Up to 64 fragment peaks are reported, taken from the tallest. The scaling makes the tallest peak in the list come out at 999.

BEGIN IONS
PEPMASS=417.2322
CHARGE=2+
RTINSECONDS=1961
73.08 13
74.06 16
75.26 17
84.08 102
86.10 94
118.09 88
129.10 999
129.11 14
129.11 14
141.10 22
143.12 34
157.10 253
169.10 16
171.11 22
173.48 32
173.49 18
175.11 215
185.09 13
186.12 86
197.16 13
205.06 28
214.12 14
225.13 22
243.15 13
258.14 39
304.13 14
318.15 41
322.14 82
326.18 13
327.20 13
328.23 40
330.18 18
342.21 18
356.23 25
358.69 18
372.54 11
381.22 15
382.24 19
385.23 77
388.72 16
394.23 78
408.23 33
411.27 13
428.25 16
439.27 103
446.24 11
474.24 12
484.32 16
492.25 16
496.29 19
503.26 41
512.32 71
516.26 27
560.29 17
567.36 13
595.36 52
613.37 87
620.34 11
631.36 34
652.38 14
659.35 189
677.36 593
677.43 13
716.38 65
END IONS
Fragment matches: 84.08 [imm. K-NH3], 86.10 [imm. L/I], 118.09 [y1], 129.10 [a2], 143.12 [GI-CO internal], 157.10 [b2], 171.11 [GI internal], 175.11 [y2], 186.12 [a3], 205.06 [M[Oxidation]G internal], 214.12 [b3], 243.15 [GKG internal], 258.14 [y3-CH4SO], 304.13 [y3-H2O], 318.15 [GIM[Oxidation] internal], 322.14 [y3], 330.18 [b7²⁺], 342.21 [b4], 356.23 [GKGI internal], 358.69 [b8²⁺], 381.22 [b5-H2O], 385.23 [p-CH4SO²⁺], 388.72 [y8²⁺], 408.23 [p-H2O²⁺], 428.25 [y5-CH4SO], 446.24 [KGIM[Oxidation] internal], 484.32 [a6], 492.25 [y5], 512.32 [b6], 595.36 [b7-CH4SO], 613.37 [y7-CH4SO], 620.34 [y6], 631.36 [a7], 652.38 [b8-CH4SO], 659.35 [b7], 677.36 [y7], 716.38 [b8]
First choice: GVGKGIM[Oxidation]GV (confident)
Explained intensity: 85%; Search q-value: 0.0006; Organism: Homo sapiens; Order taken from the database: G5-I6

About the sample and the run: The specimen is from Homo sapiens. Recorded for this sample: run type: fraction series; strain: SK-N-MC expressing HLA-A*02:01; material: cells; health: Ewing sarcoma; treatment: interferon gamma; dose: 100 IU/mL; time: 24 h; extract: HLA class I peptides (bb7.2 immunoprecipitation); fraction: 8. Measurement was carried out with no protease digestion. Mass spectrometer: Orbitrap Fusion. Fragmentation method: HCD.